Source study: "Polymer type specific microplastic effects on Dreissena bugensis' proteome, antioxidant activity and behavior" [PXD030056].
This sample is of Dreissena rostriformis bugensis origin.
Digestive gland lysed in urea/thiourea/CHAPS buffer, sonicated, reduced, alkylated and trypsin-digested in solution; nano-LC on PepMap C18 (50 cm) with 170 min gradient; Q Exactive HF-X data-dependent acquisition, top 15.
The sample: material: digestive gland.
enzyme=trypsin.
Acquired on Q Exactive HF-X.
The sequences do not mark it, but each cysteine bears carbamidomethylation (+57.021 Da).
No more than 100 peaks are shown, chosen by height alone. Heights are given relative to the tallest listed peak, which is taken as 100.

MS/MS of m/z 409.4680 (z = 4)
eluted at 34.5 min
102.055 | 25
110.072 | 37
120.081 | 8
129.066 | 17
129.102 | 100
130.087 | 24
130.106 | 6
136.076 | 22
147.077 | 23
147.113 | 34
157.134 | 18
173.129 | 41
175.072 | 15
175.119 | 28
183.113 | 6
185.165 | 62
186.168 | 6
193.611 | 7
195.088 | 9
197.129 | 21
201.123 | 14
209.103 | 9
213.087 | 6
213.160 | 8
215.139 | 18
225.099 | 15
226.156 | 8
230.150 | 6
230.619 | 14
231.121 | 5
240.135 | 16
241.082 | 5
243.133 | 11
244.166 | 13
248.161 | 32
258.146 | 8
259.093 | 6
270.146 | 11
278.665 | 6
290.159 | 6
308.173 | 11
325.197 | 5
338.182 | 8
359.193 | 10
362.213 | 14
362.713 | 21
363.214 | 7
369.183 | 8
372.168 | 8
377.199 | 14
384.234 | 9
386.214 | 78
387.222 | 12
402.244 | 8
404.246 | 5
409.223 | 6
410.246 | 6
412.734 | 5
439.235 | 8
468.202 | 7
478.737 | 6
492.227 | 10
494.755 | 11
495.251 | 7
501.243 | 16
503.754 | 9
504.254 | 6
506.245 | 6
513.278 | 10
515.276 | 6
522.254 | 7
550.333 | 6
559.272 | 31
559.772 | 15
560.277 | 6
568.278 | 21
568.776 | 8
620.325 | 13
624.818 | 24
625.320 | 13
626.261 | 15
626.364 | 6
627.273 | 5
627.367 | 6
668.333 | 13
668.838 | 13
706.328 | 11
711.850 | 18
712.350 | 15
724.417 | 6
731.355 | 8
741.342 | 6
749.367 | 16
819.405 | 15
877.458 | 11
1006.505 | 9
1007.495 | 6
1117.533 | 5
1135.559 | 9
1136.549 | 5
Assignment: VISSIEEKEKDETK
Reliability: confident
Modifications: none
Theoretical neutral mass: 1633.8410 Da
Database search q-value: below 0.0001
Explained peaks: 147.113 y1+, 248.161 y2+, 377.199 y3+, 492.227 y4+, 620.325 y5+, 749.367 y6+, 877.458 y7+, 439.235 y7++, 1006.505 y8+, 503.754 y8++, 1135.559 y9+, 568.278 y9++, 624.818 y10++, 668.333 y11++, 711.850 y12++, 213.160 b2+, 387.222 b4+, 129.102 y1-H2O+, 130.087 y1-NH3+, 230.150 y2-H2O+, 359.193 y3-H2O+, 731.355 y6-H2O+, 494.755 y8-H2O++, 1117.533 y9-H2O+, 559.272 y9-H2O++, 185.165 a2+, 102.055 immonium E, 130.106 y1-H2O+ isotope, 186.168 a2+ isotope, 504.254 y8++ isotope, 559.772 y9-H2O++ isotope, 560.277 y9-H2O++ 2nd isotope, 568.776 y9++ isotope, 625.320 y10++ isotope, 668.838 y11++ isotope, 712.350 y12++ isotope